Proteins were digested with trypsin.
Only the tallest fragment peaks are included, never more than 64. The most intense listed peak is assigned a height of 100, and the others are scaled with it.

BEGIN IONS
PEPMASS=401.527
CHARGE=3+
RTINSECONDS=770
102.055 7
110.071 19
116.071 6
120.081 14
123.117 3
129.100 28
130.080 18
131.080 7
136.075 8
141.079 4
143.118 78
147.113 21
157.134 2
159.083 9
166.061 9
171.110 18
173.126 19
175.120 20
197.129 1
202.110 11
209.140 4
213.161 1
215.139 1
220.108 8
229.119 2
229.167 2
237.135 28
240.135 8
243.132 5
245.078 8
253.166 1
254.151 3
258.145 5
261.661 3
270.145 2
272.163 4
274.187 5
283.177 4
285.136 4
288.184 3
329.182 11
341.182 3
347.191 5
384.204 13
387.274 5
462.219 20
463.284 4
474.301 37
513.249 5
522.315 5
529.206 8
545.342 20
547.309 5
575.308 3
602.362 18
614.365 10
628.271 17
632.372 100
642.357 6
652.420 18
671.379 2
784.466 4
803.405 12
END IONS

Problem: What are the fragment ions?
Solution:
Imm-E	102.06
Imm-H	110.07
Imm-F	120.08
y1	147.11
a2	209.14
b2	237.14
y3-H2O	329.18
y3	347.19
b3	384.20
y4	462.22
b4	513.25
int(HFED)	529.21
y5	575.31
b5	628.27

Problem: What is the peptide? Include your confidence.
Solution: {"VHFEDLDEAK": "99%"}